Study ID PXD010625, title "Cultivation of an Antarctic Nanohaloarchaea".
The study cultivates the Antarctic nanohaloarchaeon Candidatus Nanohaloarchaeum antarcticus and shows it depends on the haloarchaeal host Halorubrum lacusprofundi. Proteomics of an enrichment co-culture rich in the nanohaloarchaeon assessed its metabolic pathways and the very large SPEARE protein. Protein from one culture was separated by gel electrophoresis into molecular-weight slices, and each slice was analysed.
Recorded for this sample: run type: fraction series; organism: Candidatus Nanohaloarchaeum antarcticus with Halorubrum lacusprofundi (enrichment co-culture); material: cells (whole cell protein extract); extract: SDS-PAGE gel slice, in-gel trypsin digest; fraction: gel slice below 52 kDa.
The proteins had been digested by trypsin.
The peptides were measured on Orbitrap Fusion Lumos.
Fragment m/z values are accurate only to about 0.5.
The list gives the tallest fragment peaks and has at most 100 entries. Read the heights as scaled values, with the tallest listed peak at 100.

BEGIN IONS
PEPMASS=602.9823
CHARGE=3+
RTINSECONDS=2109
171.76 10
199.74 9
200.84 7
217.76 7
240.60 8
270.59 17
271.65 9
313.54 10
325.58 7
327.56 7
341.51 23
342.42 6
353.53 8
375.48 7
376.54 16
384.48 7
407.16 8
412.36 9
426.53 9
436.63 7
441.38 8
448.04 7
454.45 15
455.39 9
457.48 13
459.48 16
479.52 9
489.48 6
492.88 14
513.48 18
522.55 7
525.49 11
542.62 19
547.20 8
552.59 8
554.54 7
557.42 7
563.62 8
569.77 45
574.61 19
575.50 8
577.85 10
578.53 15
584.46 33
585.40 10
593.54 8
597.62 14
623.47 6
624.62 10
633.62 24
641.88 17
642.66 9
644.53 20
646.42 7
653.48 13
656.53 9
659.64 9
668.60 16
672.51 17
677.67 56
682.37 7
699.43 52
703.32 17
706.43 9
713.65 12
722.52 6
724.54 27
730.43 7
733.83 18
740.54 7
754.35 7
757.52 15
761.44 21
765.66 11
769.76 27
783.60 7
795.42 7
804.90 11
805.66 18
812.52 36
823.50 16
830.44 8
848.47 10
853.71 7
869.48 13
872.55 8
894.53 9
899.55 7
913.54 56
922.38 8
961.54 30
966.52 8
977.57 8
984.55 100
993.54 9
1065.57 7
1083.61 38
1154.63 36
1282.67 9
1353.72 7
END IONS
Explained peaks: 376.54: y4, 412.36: b9(2+), 448.04: b10(2+), 454.45: b5, 457.48: y9(2+), 489.48: b11-H2O(2+), 492.88: y10(2+), 513.48: y5, 525.49: b6, 542.62: y11(2+), 569.77: y18(3+), 577.85: y12(2+), 584.46: y6, 585.40: y6 iso1, 641.88: y13(2+), 653.48: b7, 668.60: y14-H2O(2+), 677.67: y14(2+), 682.37: y7-NH3, 699.43: y7, 706.43: b8-H2O, 724.54: b8, 769.76: y16(2+), 804.90: y17(2+), 812.52: y8, 823.50: b9, 853.71: y18(2+), 894.53: b10, 913.54: y9, 977.57: b11-H2O, 984.55: y10, 1083.61: y11, 1154.63: y12, 1282.67: y13, 1353.72: y14
Candidate sequences:
  TPAAIAQAVATLDAHSGGR - fairly confident
Molecular formula: C76H127N25O26; Calculated mass: 1805.9384 Da; Bond coverage: 14 of 18; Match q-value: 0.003; Precursor neutral mass: 1805.925 Da; Stretches of unproven order: A4-I5, S16-R19